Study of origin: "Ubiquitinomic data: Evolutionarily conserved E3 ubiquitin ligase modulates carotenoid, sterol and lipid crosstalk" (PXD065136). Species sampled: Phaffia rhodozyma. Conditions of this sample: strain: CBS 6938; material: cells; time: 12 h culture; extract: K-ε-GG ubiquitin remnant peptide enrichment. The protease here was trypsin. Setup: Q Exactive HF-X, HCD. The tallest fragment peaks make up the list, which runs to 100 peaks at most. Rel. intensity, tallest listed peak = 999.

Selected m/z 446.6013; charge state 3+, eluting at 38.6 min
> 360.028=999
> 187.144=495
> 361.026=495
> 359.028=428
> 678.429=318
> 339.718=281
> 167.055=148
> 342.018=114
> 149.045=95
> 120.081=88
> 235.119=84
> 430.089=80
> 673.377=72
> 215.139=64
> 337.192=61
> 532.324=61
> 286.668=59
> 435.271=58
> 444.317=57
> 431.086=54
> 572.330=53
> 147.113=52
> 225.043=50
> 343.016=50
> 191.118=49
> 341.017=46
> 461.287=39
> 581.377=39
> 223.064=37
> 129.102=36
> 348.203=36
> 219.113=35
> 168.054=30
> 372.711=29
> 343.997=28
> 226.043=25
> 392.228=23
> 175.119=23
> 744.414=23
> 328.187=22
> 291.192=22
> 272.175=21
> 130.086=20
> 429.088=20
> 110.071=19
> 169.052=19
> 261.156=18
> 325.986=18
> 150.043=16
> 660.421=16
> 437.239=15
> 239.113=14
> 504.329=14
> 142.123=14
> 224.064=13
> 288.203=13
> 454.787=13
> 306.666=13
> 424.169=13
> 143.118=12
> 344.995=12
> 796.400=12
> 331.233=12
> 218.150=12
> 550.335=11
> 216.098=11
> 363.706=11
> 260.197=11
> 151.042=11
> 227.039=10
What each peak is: 147.113 y1+, 261.156 y2+, 454.787 y8++, 216.098 b2+, 129.102 y1-H2O+, 130.086 y1-NH3+
Proposed peptides:
1) TNTIARPLPINK (good)
Modifications: none
Elemental formula: C59H104N18O17
Calculated monoisotopic mass: 1336.7827 Da
Precursor error: -0.5 ppm
Intensity explained: 3%
Bond coverage: 4 of 11
Measured neutral mass: 1336.782 Da
Looks chimeric with: FATHFIR, charge 2, m/z 446.25; its peaks: 175.119 y1+, 219.113 b2+, 288.203 y2+, 435.271 y3+, 572.330 y4+, 673.377 y5+, 744.414 y6+